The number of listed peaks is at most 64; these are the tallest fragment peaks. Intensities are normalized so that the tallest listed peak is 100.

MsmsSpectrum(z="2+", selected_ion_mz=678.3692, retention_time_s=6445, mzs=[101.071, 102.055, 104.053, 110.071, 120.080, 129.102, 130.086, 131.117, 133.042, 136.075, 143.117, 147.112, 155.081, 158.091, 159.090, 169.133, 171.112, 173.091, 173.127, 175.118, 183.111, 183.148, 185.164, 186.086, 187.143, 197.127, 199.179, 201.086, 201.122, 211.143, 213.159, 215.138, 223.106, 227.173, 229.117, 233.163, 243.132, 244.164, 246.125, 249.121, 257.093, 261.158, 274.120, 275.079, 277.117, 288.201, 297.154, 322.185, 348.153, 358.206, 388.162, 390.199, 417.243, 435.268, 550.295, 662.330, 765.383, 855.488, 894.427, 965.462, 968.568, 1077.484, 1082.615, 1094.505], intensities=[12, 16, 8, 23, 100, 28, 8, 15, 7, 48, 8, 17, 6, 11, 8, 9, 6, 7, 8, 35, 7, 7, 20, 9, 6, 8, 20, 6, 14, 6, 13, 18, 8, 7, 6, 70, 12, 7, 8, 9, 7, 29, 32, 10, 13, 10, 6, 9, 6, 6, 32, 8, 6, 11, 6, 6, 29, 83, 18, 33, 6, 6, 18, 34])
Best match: IC[Carbamidomethyl]NLPLVEEIR
Estimated confidence: 0.99
Modifications: carbamidomethylation on C2
Source protein: DNA replication licensing factor MCM2 (MCM2, A0A671WCC9)
Position in protein: 275-285
Species: Sparus aurata
Matched peaks: [(102.055, "immonium E"), (133.042, "immonium C(cam)"), (158.091, "y1-NH3"), (175.118, "y1"), (246.125, "a2"), (274.120, "b2"), (288.201, "y2"), (388.162, "b3"), (417.243, "y3"), (855.488, "y7"), (968.568, "y8"), (1082.615, "y9")]
Likely co-fragmented peptide: LFEAESQDLFR/2 at m/z 677.84, with b2 261.158, y2 322.185, b3 390.199, y3 435.268, y4 550.295, y6 765.383, y7 894.427, y8 965.462, y9 1094.505

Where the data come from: Sample origin: Sparus aurata. Recorded for this sample: material: skin mucus; treatment: repeated net-handling. Proteins were cut into peptides with trypsin. The instrument used was Q Exactive.